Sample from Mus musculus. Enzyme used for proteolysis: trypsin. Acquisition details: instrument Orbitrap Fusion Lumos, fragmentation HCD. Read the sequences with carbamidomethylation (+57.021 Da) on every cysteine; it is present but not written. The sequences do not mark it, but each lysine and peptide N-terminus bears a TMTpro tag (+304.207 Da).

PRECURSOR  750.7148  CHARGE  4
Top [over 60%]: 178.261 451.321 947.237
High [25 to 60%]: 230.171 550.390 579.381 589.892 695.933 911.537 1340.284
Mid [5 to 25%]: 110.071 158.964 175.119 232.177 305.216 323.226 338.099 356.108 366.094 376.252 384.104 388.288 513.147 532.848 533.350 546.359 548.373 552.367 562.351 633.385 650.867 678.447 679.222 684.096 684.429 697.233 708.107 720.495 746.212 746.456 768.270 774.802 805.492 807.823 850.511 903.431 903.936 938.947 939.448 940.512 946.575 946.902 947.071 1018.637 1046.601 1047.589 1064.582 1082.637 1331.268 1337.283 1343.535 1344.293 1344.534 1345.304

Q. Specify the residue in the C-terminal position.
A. Lysine, written K.

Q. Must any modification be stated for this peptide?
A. No modifications to list.

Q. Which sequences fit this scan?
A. {"AGLSKLPDLKDAEAVQK": 0.99}

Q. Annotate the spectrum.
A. y1 = 451.321, b6++ = 589.892, y2 = 579.381, b8++ = 695.933, y11++ = 911.537, b11+++ = 684.429, tag ion = 305.216, b14+++ = 774.802, b15+++ = 807.823, y3 = 678.447, y9++ = 805.492, b12+++ = 708.107, b5++ = 533.350, b1 = 376.252, p-H2O++++ = 746.212, p-NH3++++ = 746.456, y2-NH3 = 562.351, b16+++ = 850.511, b3 = 546.359, b4 = 633.385

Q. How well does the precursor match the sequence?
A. Calculated m/z: 750.7116; error: +4.3 ppm.

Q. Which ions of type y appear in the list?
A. y1, y2, y3, y9 and y11.

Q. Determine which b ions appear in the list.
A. b1, b3, b4, b5, b6, b8, b11, b12, b14, b15 and b16.